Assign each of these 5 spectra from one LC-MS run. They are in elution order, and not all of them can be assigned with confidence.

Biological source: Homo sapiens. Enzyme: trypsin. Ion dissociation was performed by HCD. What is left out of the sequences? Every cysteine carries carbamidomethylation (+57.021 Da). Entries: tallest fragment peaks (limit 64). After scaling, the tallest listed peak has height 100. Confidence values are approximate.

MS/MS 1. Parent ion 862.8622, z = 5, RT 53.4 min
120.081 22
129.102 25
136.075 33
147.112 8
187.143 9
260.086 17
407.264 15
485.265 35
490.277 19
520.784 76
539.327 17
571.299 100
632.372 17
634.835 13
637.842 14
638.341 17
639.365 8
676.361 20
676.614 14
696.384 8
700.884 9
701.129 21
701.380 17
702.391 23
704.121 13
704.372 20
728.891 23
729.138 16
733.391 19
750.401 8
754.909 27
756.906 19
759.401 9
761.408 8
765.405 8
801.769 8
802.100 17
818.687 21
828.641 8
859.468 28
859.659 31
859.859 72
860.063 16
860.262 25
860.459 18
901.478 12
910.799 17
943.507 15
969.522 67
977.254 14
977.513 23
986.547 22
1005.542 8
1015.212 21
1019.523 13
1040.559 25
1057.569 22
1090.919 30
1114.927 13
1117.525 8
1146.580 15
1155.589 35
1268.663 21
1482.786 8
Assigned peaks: 147.112 is y1 +K; 407.264 is y3 +FI; 969.522 is y8; 485.265 is y8²⁺; 1040.559 is y9 +A; 520.784 is y9²⁺; 1155.589 is y10 +D; 1268.663 is y11 +I; 634.835 is y11²⁺; 1482.786 is y13 +TI; 1005.542 is y25³⁺; 801.769 is b20³⁺; 943.507 is b23³⁺ +YYV; 1090.919 is b27³⁺; 129.102 is y1-H2O; 733.391 is y13-NH3²⁺; 859.468 is precursor-NH3⁵⁺; 120.081 is F immonium; 136.075 is Y immonium; 802.100 is b20³⁺ 13C
Leading candidate: (ac)-AERERGITIDISLWKFETSKYYVTIIDAPGHRDFIK [good]

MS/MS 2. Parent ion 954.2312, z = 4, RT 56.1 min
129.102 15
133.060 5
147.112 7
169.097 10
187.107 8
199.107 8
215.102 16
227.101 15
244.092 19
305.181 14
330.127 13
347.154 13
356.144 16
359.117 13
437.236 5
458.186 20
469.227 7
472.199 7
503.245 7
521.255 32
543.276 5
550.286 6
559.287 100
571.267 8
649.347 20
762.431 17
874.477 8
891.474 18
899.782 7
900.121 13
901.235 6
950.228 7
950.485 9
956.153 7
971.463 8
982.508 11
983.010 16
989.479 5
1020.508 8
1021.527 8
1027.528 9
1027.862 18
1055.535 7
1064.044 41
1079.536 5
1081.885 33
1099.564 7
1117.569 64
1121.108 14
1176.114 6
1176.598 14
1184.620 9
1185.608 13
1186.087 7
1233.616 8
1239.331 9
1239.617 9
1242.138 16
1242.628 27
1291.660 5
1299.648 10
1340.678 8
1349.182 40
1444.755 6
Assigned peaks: 147.112 is y1 +K; 305.181 is y3 +SA; 521.255 is y5 +SE; 649.347 is y6 +K; 762.431 is y7 +L; 891.474 is y8 +E; 1020.508 is y9 +E; 1117.569 is y10 +P; 559.287 is y10²⁺; 1444.755 is y13 +VLD; 1027.528 is y26³⁺; 1081.885 is y27³⁺ +Y; 215.102 is b2 +VD; 330.127 is b3 +D; 458.186 is b4 +Q; 571.267 is b5 +I; 1291.660 is b21²⁺; 1349.182 is b22²⁺ +D; 899.782 is b22³⁺; 129.102 is y1-H2O; 503.245 is y5-H2O; 437.236 is y8-H2O²⁺; 1099.564 is y10-H2O; 550.286 is y10-H2O²⁺; 187.107 is a2; 543.276 is a5; 199.107 is int(PE-CO); 227.101 is int(PE); 244.092 is int(DQ); 356.144 is int(PEE); 359.117 is int(DDQ); 469.227 is int(PEEL); 472.199 is int(DDQI); 900.121 is b22³⁺ 13C; 1027.862 is y26³⁺ 13C
Leading candidate: VDDQIYSEFRKNFETLRIDVLDPEELKSESAK [good]

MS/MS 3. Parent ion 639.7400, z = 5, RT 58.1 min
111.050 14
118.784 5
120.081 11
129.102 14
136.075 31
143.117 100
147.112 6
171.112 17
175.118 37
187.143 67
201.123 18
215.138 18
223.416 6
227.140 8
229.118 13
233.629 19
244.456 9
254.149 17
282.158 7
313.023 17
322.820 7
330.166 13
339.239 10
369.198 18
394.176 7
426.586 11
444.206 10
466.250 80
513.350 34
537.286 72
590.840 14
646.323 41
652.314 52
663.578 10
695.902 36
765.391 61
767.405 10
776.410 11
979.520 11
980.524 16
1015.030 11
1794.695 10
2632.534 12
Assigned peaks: 175.118 is y1 +R; 369.198 is y3 +GH; 466.250 is y4 +P; 233.629 is y4²⁺; 537.286 is y5 +A; 652.314 is y6 +D; 765.391 is y7 +I; 979.520 is y9 +TI; 330.166 is int(TID); 120.081 is F immonium; 136.075 is Y immonium
Leading candidate: (carb)-GITIDISLWKFETTKYYITIIDAPGHR [tentative]; alternatively GITIDISLWKFETTK(carb)YYITIIDAPGHR [speculative]; alternatively GITIDISLWK(carb)FETTKYYITIIDAPGHR [speculative]
The fragments leave the site open.

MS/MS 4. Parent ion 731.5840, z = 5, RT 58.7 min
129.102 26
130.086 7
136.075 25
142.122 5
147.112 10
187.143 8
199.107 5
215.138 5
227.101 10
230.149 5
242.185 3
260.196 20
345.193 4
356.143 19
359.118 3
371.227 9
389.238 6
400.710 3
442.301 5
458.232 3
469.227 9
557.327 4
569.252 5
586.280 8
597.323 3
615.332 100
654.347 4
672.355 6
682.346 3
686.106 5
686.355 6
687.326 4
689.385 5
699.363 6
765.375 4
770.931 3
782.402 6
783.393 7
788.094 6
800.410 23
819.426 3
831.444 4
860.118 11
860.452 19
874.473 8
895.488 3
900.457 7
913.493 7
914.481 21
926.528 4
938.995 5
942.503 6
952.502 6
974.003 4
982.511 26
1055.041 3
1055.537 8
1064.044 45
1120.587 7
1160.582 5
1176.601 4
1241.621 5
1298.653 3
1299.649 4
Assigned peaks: 147.112 is y1 +K; 260.196 is y2 +L; 389.238 is y3 +E; 615.332 is y5 +PE; 942.503 is y8 +VLD; 770.931 is y13²⁺; 788.094 is y19³⁺; 860.118 is y21³⁺ +SE; 914.481 is y22³⁺ +Y; 215.138 is b2 +LT; 442.301 is b4 +KV; 557.327 is b5 +D; 672.355 is b6 +D; 800.410 is b7 +Q; 400.710 is b7²⁺; 913.493 is b8 +I; 129.102 is y1-H2O; 130.086 is y1-NH3; 242.185 is y2-H2O; 371.227 is y3-H2O; 597.323 is y5-H2O; 654.347 is b6-H2O; 782.402 is b7-H2O; 895.488 is b8-H2O; 187.143 is a2; 199.107 is int(PE-CO); 227.101 is int(PE); 230.149 is int(TK); 356.143 is int(PEE); 359.118 is int(DDQ); 469.227 is int(PEEL); 136.075 is Y immonium; 860.452 is y21³⁺ 13C
Leading candidate: LTKVDDQIYSEFRKNFETLRIDVLDPEELK [good]

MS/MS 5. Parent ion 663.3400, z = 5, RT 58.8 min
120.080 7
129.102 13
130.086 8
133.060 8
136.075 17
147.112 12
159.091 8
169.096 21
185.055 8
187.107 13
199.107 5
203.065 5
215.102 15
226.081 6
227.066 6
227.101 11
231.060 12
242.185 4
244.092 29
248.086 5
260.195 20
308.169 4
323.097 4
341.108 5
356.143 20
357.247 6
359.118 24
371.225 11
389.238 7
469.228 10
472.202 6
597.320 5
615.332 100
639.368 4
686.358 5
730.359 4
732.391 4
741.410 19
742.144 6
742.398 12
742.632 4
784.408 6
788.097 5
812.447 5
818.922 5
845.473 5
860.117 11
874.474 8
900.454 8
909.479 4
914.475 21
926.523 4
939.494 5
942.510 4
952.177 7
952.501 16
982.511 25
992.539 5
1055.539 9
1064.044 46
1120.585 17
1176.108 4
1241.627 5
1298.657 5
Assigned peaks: 147.112 is y1 +K; 260.195 is y2 +L; 389.238 is y3 +E; 615.332 is y5 +PE; 308.169 is y5²⁺; 730.359 is y6 +D; 942.510 is y8 +VL; 788.097 is y19³⁺; 860.117 is y21³⁺ +SE; 914.475 is y22³⁺ +Y; 215.102 is b2 +VD; 129.102 is y1-H2O; 130.086 is y1-NH3; 242.185 is y2-H2O; 371.225 is y3-H2O; 597.320 is y5-H2O; 187.107 is a2; 356.143 is int(PEE); 359.118 is int(DDQ); 469.228 is int(PEEL); 472.202 is int(DDQI); 120.080 is F immonium; 136.075 is Y immonium
Leading candidate: VDDQIYSEFRKNFETLRIDVLDPEELK isolated at M+1 [good]